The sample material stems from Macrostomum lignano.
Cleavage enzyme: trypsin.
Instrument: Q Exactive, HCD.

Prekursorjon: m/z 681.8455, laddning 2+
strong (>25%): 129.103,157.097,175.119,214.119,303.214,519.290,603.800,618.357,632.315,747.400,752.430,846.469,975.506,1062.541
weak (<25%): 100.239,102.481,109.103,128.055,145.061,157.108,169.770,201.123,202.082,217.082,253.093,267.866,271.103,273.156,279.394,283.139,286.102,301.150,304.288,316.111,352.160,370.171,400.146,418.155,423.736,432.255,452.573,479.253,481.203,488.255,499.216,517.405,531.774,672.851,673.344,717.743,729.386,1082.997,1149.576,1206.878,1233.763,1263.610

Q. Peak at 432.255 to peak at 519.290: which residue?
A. With a residue mass of 87.032, serine (S) matches the gap of 87.035.

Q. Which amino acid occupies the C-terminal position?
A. R, arginine.

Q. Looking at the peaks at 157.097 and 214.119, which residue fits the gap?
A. That is a gap of 57.022, so it matches glycine (G) (residue mass 57.021).

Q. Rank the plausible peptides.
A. VGGSSEVEVSEKR
Match confidence: 99%

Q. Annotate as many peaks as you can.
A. 175.12 is y1, 303.21 is y2, 432.26 is y3, 519.29 is y4, 618.36 is y5, 747.40 is y6, 846.47 is y7, 423.74 is y7++, 975.51 is y8, 488.26 is y8++, 1062.54 is y9, 531.77 is y9++, 1149.58 is y10, 603.80 is y11++, 1263.61 is y12, 632.32 is y12++, 157.10 is b2, 214.12 is b3, 301.15 is b4, 157.11 is y1-H2O, 729.39 is y6-H2O, 479.25 is y8-H2O++, 283.14 is b4-H2O, 370.17 is b5-H2O, 499.22 is b6-H2O, 129.10 is a2, 273.16 is a4, 145.06 is internal GS, 202.08 is internal GGS, 217.08 is internal SE

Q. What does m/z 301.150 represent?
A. The m/z 301.150 peak is b4, meaning the first 4 residues (VGGS), charge 1+.